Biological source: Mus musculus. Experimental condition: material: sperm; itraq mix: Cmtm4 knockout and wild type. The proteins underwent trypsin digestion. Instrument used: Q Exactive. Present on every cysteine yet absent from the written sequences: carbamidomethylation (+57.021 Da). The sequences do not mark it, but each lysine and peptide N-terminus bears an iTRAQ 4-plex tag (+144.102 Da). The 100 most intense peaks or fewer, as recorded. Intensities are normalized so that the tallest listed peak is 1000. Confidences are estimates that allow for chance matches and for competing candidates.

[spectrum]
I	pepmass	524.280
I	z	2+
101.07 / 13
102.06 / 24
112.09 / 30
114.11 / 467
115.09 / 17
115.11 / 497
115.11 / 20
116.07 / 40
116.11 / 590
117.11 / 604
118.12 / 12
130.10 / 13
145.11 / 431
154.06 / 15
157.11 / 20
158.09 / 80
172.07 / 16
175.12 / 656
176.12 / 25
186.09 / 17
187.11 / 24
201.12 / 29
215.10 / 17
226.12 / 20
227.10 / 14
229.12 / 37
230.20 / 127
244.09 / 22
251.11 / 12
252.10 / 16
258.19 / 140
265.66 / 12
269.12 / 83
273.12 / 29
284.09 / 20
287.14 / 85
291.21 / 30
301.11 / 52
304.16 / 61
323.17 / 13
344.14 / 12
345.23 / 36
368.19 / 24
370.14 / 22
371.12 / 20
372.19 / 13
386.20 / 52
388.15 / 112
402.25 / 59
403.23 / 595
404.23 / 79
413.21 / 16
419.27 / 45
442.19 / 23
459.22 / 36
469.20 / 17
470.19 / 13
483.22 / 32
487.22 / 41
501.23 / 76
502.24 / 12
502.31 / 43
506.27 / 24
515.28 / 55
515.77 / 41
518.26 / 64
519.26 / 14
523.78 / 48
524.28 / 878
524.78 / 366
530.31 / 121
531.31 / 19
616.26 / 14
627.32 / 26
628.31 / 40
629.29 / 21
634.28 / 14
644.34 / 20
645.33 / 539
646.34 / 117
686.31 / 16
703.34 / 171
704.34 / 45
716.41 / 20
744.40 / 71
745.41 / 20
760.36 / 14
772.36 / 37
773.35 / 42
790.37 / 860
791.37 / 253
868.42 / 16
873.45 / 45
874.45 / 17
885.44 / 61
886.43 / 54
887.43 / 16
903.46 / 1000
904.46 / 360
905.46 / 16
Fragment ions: y1 at 175.12, y2 at 304.16, y3 at 403.23, y4 at 518.26, y6 at 703.34, y7 at 790.37, b1 at 258.19, b2 at 345.23, b3 at 402.25, b4 at 530.31, b5 at 645.33, b6 at 744.40, b7 at 873.45, y1-H2O at 157.11, y1-NH3 at 158.09, y2-NH3 at 287.14, y3-NH3 at 386.20, y4-NH3 at 501.23, y5-NH3 at 629.29, y6-NH3 at 686.31, y7-H2O at 772.36, y7-NH3 at 773.35, b5-H2O at 627.32, b5-NH3 at 628.31, a1 at 230.20, a4 at 502.31, a6 at 716.41, prec-H2O 2+ at 515.28, prec 2+ at 524.28, internal GQ at 186.09, internal DV-CO at 187.11, internal VE-CO at 201.12, internal DV at 215.10, internal VE at 229.12, internal QD at 244.09, internal SGQ at 273.12, internal GQD at 301.11, internal DVE at 344.14, internal SGQD at 388.15, immonium Q at 101.07, immonium E at 102.06, immonium R-NH3 at 112.09, intact tag at 145.11, reporter ion at 114.11, reporter ion at 115.11, reporter ion at 115.11, reporter ion at 116.11, reporter ion at 117.11, reporter ion 13C at 118.12, y1 13C at 176.12, y3 13C at 404.23, y4-NH3 13C at 502.24, prec-H2O 2+ 13C at 515.77, y4 13C at 519.26, prec 2+ 13C at 524.78, b4 13C at 531.31, b5 13C at 646.34, y6 13C at 704.34, b6 13C at 745.41, y7 13C at 791.37, b7 13C at 874.45
Putative peptide: LSGQDVER - 99%
Modifications: only the fixed ones | Elemental formula: C40[13C]3H74N13[15N]O16 | Explained intensity: 80% | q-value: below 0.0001 | Residues the ladder does not order: none